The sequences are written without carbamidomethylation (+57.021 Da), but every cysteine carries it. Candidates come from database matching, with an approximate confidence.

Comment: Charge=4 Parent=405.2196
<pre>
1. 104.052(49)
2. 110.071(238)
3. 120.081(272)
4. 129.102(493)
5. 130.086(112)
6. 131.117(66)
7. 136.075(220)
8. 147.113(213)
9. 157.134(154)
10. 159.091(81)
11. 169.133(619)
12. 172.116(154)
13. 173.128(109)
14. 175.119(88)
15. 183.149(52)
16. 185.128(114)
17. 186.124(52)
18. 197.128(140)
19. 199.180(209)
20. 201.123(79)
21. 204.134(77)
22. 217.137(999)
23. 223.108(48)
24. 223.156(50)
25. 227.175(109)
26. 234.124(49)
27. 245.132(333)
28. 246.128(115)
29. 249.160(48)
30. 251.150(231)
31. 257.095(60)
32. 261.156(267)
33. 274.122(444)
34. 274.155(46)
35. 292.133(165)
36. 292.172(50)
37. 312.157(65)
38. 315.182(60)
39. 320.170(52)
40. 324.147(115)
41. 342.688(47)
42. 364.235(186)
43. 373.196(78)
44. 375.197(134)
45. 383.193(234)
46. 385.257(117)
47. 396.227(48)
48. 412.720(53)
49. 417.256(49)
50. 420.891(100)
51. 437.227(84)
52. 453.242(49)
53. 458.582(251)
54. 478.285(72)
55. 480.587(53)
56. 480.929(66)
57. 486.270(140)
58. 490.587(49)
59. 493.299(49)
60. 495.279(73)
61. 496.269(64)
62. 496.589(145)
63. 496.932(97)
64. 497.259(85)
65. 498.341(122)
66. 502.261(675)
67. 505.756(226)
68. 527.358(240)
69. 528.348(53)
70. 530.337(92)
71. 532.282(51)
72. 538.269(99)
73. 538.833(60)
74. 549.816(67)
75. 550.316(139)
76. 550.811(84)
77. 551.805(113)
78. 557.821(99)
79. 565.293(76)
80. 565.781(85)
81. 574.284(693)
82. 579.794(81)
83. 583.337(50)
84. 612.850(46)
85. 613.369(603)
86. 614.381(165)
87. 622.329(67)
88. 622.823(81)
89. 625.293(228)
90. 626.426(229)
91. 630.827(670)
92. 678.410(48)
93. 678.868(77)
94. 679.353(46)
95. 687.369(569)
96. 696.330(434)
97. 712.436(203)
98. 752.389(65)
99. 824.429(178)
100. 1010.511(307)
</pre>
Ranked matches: {"IMLLHWKASYNGGK": "confident"}
Chemical formula: C75H116N20O18S; Bonds covered: 13 of 13
Identified fragments: 104.052 immonium M, 110.071 immonium H, 129.102 y1-18, 130.086 y1-17, 136.075 immonium Y, 147.113 y1, 159.091 immonium W, 186.124 y2-18, 199.180 int. LL-28, 204.134 y2, 217.137 a2, 223.156 int. LH-28, 227.175 int. LL, 245.132 b2, 251.150 int. LH, 261.156 y3, 315.182 int. WK, 324.147 int. HW, 364.235 int. LLH, 375.197 y4, 383.193 y10^3, 412.720 y8^2, 420.891 y11^3, 437.227 int. LHW, 453.242 b11^3, 458.582 y12^3, 502.261 y13^3, 505.756 y9^2, 532.282 b9-17^2, 538.269 y5, 550.316 int. LLHW, 565.781 y10-17^2, 574.284 y10^2, 622.329 b10^2, 625.293 y6, 630.827 y11^2, 678.868 y12-17^2, 679.353 b11^2, 687.369 y12^2, 696.330 y7, 824.429 y8, 1010.511 y9

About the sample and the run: Precursors were fragmented using HCD. The peptides are synthetic standards.